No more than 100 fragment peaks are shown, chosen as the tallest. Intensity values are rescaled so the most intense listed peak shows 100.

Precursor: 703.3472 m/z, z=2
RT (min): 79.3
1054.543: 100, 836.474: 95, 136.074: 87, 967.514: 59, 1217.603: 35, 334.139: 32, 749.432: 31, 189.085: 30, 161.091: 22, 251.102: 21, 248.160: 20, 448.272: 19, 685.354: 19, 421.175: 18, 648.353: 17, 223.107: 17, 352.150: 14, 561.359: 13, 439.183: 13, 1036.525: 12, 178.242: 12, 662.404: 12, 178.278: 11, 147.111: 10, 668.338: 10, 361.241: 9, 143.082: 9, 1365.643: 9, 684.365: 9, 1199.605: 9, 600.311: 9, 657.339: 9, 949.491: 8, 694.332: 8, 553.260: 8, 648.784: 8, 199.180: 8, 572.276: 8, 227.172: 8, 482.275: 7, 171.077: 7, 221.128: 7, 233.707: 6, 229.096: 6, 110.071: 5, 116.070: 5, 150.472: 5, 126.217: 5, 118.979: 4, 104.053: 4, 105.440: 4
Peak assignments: 147.111 = y1 +K | 248.160 = y2 +T | 361.241 = y3 +L | 448.272 = y4 +S | 561.359 = y5 +L | 662.404 = y6 +T | 749.432 = y7 +S | 836.474 = y8 +S | 967.514 = y9 +M | 1054.543 = y10 +S | 1217.603 = y11 +Y | 189.085 = b2 +ST | 352.150 = b3 +Y | 439.183 = b4 +S | 949.491 = y9-H2O | 1036.525 = y10-H2O | 1199.605 = y11-H2O | 600.311 = y11-H2O^2+ | 171.077 = b2-H2O | 334.139 = b3-H2O | 421.175 = b4-H2O | 161.091 = a2 | 694.332 = parent-H2O^2+ | 223.107 = internal YS-CO | 251.102 = internal YS | 104.053 = imm. M | 136.074 = imm. Y
Candidates, best first:
  STYSMSSTLSLTK	0.99
Monoisotopic mass: 1404.6806 Da | Mass error: -0.6 ppm | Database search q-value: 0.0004

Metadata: Recorded for this sample: organism: Saccharomyces cerevisiae. Proteins were subjected to digestion with trypsin. For these spectra the fragmentation method was HCD.